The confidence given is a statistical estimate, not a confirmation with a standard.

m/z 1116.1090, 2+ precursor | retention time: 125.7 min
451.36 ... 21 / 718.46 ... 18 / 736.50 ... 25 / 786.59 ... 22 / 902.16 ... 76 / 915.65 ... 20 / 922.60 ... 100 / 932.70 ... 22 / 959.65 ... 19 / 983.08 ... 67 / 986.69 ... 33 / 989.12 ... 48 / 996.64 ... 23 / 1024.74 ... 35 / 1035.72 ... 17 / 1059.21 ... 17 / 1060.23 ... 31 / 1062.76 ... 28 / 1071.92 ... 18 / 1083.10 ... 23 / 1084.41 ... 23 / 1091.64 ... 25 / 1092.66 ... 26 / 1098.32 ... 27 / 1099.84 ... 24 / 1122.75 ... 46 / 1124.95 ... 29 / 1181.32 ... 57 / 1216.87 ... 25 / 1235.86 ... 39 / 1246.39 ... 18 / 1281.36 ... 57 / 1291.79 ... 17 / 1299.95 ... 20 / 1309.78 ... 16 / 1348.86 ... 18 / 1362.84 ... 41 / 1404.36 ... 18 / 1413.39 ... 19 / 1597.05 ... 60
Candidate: VTIDPENNLISIWNNGK[TMTpro]
Match probability: 0.99
Lower-ranked matches: none close
Molecular formula: C93[13C]7H160N24[15N]2O31 | Intensity explained: 38% | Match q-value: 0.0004 | Protein match: DNA topoisomerase 2-alpha (TOP2A, P11388) | Position in protein: 107-123 | Taxon: Homo sapiens | Order not shown by the fragments: V1-I3, P5-N8, N14-G16
Ions assigned:
  451.36 y1
  718.46 y4-H2O
  736.50 y4
  902.16 y13++
  922.60 y5
  959.65 y14++
  996.64 b9
  1035.72 y6
  1091.64 b10-H2O
  1092.66 b10-NH3
  1122.75 y7
  1235.86 y8
  1291.79 b12-H2O
  1309.78 b12
  1348.86 y9

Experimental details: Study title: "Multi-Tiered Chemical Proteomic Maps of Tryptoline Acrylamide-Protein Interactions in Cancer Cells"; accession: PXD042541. The sample was obtained from Homo sapiens. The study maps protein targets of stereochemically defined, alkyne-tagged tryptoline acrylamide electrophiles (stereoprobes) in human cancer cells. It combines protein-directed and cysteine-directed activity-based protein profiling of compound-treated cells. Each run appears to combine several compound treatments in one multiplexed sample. Sample conditions: strain: Ramos; material: cells. The digest was prepared with trypsin. MS2 fragmentation method: CID. Fragment masses are of low resolution, good to about 0.5 m/z.